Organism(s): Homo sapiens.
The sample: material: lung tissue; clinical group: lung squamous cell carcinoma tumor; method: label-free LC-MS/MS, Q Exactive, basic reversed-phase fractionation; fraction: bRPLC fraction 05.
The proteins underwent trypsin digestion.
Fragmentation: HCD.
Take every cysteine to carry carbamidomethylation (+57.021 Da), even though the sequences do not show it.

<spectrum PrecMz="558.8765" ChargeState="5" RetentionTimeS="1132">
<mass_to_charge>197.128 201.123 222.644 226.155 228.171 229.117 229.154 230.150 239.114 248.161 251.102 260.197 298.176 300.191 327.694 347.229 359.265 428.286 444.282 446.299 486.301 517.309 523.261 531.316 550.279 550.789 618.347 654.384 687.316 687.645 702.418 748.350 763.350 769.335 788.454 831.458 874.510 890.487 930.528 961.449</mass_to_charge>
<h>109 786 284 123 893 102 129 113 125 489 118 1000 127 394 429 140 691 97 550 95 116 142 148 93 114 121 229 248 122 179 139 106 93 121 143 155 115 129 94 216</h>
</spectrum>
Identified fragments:
ion	m/z
y2	248.161
y3	347.229
y4	444.282
y4^2	222.644
y5	531.316
y6	618.347
y8	788.454
b12^2	769.335
b17^3	687.316
y2-H2O	230.150
internal PVT	298.176
b17^3 isotope	687.645
Candidate peptides:
* (carb)-ADYEKHKVYACEVTHQGLSSPVTK (90%)
Mods: carbamylation on the N-terminus
Molecular formula: C121H188N34O40S
Calculated monoisotopic mass: 2789.3443 Da
Mass error: +0.7 ppm
Neutral mass: 2789.346 Da